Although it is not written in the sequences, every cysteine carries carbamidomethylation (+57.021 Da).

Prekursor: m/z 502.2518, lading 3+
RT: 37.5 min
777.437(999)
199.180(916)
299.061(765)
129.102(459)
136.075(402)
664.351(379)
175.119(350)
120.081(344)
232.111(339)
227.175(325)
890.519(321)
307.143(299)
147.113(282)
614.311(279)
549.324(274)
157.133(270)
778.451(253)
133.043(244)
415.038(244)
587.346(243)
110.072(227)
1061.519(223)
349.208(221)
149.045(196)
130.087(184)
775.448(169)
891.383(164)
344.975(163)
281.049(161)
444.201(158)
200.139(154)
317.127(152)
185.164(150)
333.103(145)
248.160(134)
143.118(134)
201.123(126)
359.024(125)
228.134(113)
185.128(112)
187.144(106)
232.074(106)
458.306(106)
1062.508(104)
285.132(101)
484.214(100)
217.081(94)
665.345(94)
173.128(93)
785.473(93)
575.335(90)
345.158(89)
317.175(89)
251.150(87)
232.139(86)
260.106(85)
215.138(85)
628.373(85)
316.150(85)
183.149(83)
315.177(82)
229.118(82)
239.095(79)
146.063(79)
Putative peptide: LACVGLNYIGHCK (99%)
Elemental formula: C65H105N19O18S2; Precursor error: +0.6 ppm; Matched intensity: 24%; Backbone bonds with an ion: 7 of 12; Organism: Apis mellifera; Observed mass: 1503.734 Da; Order taken from the database: L1-A2, G5-Y8, I9-G10
Matched peaks: 129.102 y1-H2O, 136.075 imm Y, 307.143 y2, 147.113 y1, 614.311 y5, 157.133 a2, 133.043 imm C(cam), 110.072 imm H, 1061.519 y9, 130.087 y1-NH3, 444.201 y3, 185.128 b2, 345.158 b3
Looks chimeric with: ILLDSLTTK (2+, m/z 502.31): 227.175 b2, 248.160 y2, 349.208 y3, 549.324 y5, 664.351 y6, 777.437 y7, 890.519 y8

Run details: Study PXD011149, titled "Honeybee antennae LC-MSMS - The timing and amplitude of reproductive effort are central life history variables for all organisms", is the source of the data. The analysed material came from Apis mellifera. Protease used: trypsin. These spectra were measured on Q Exactive.